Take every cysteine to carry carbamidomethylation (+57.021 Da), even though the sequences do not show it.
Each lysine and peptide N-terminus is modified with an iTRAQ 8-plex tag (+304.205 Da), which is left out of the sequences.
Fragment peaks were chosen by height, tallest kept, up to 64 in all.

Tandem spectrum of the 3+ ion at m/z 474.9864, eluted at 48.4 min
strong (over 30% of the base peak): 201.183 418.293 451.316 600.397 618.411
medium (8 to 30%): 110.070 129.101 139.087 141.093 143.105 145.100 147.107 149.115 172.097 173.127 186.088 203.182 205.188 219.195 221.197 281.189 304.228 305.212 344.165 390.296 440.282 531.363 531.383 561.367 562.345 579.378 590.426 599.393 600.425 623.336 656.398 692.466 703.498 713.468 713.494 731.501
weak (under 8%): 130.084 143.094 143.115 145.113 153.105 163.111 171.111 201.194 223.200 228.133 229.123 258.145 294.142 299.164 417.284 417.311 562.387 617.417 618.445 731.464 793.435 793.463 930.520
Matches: {"LLSLLQK": "30%", "LISILQK": "30%", "LISIIQK": "30%"}
Leucine and isoleucine cannot be told apart here.
What each peak is for the leading candidate: b_1 418.293 | b_3-H2O 600.397 | y_1 451.316 | b_3 618.411 | whole tag 305.212 | y_2-NH3 562.345 | b_2 531.383 | y_2-H2O 561.367 | y_2 579.378 | b_4-H2O 713.494 | b_4 731.501 | y_3 692.466 | a_1 390.296 | a_4 703.498 | a_3 590.426

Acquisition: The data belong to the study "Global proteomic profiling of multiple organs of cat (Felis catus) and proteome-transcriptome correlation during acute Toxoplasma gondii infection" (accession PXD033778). The analysed material came from Felis catus. Experimental condition: time: 7 days post-infection. Protease: trypsin. MS/MS acquired on TripleTOF 5600.